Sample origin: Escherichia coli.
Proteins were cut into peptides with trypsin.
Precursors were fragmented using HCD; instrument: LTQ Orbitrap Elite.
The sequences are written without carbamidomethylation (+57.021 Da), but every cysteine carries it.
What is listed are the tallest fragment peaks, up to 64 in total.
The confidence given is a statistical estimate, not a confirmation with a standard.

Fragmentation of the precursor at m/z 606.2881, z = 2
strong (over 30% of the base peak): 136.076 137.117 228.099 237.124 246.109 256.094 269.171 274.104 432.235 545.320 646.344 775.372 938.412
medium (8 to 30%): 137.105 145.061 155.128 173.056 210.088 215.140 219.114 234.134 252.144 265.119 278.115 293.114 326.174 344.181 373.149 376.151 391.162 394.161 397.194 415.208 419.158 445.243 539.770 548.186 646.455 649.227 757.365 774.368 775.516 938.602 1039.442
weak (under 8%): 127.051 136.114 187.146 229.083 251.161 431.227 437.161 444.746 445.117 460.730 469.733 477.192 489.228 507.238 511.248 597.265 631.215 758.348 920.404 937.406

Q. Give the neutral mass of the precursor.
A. The calculation (m/z − 1.00728) × 2 returns 1210.562 Da.

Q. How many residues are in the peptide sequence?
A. Residue count: 10.

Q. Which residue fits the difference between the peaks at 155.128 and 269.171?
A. It works out to 114.043, which fits asparagine (N) (residue mass 114.043).

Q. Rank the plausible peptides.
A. DGTYETIYNK[+8.0142], probability 0.99

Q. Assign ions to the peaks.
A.
- 155.13: y1+
- 269.17: y2+
- 432.24: y3+
- 545.32: y4+
- 173.06: b2+
- 274.10: b3+
- 137.12: y1-H2O+
- 251.16: y2-H2O+
- 252.14: y2-NH3+
- 415.21: y3-NH3+
- 460.73: y7-H2O++
- 539.77: y9-H2O++
- 256.09: b3-H2O+
- 419.16: b4-H2O+
- 1039.44: b9-H2O+
- 145.06: a2+
- 246.11: a3+
- 187.15: TI-CO internal
- 215.14: TI internal
- 237.12: TY-CO internal
- 265.12: TY internal
- 278.12: YN internal
- 293.11: YE internal
- 326.17: ETI-H2O internal
- 344.18: ETI internal
- 376.15: TYE-H2O internal
- 394.16: TYE internal
- 136.08: imm Y

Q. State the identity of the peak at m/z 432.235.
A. The annotation at m/z 432.235 is y3+, which stands for the last 3 residues (YNK), charge 1+.